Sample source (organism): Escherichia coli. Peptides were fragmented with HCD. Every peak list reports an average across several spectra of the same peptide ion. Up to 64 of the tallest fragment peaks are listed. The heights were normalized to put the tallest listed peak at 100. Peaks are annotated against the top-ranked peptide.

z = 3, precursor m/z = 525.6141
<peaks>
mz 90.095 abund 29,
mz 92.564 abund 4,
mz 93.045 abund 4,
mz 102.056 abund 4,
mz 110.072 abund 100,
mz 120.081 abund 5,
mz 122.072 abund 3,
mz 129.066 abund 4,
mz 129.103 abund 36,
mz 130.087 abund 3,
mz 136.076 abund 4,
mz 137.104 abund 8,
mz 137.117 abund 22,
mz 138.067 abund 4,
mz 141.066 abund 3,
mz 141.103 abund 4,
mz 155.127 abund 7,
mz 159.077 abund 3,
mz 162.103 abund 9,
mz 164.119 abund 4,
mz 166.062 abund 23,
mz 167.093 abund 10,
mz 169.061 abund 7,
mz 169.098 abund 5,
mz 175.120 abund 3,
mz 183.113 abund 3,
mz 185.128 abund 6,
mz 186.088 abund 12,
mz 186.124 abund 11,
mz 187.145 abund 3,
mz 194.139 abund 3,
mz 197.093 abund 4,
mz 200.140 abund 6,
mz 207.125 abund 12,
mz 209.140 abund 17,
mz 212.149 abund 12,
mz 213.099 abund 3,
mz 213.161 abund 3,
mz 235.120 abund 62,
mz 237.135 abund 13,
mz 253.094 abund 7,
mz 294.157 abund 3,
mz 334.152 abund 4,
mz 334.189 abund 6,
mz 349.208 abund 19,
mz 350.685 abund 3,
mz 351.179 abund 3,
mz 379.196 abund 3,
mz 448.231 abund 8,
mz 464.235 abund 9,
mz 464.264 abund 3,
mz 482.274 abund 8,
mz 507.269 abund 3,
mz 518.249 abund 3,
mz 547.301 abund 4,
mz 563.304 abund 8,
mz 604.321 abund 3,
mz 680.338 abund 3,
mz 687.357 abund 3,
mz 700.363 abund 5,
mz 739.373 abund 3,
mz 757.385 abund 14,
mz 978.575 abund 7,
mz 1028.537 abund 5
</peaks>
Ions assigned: imm. H (110.072); y(1)-H2O (137.117); internal GT-H2O (141.066); y(1) (155.127); internal GT (159.077); y(2)-H2O (194.139); a(2) (207.125); internal HV-CO (209.140); y(2) (212.149); b(2) (235.120); internal HV (237.135); internal DH (253.094); internal GHV (294.157); b(3) (334.189); y(3) (349.208); y(6)++ (350.685); internal HVN (351.179); y(7)++ (379.196); b(4) (448.231); y(4) (464.235); b(5) (547.301); y(5) (563.304); b(6) (604.321); b(7)-H2O (687.357); y(6) (700.363); y(7) (757.385); y(10) (1028.537)
Leading candidate: PHVNVGTIGHVDHGK(+8)
Posterior probability: 99%
Other possibilities: none
Modified residues: a heavy SILAC label on K15; Chemical formula: C62[13C]6H107N21[15N]2O20; Monoisotopic mass: 1573.8205 Da; Bonds covered: 12 of 14; Order not shown by the fragments: P1-H2, T7-I8